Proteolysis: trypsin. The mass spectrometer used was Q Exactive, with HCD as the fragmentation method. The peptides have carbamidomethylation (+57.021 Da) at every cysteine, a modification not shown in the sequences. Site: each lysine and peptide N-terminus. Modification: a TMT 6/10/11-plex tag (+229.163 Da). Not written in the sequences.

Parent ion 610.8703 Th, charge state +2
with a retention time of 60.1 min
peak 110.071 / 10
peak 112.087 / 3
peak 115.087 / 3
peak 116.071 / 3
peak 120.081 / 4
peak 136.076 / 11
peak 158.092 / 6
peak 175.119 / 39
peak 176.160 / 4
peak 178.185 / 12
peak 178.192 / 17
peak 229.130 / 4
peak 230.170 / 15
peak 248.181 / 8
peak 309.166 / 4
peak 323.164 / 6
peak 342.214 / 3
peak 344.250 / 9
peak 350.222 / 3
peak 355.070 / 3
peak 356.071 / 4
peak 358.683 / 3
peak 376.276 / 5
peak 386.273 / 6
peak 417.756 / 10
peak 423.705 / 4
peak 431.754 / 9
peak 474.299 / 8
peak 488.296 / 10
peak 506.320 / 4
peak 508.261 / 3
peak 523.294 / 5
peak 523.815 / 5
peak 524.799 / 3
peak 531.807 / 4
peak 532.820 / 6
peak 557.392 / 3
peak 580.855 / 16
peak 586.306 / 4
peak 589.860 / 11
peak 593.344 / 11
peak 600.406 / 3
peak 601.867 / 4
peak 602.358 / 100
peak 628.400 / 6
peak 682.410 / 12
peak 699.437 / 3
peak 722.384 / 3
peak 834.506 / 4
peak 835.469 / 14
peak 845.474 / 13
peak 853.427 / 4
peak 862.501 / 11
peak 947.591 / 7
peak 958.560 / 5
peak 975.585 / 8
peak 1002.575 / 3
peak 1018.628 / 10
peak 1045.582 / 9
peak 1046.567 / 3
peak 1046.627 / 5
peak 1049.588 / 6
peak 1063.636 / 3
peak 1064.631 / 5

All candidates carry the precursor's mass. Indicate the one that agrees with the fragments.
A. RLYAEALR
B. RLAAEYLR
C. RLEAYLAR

Final answer: C, RLEAYLAR. Matched fragment ions of the b and y series: 8 for A, 6 for B and 14 for C.

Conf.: very high
Interpreted peaks:
602.36	prec-17^2+
175.12	y1
230.17	tag ion
835.47	y7
845.47	b5-17
682.41	b4-17
593.34	y5
862.50	b5
136.08	Imm-Y
1018.63	a7
488.30	b6^2+
431.75	b5^2+
975.59	b6
947.59	a6
158.09	y1-17
628.40	b3
386.27	b1
523.82	b7^2+
958.56	b6-17
1046.63	b7
229.13	y2-17
834.51	a5
601.87	prec-18^2+
112.09	Imm-R-17
600.41	a3
342.21	y3-17
350.22	b4^2+
722.38	y6
699.44	b4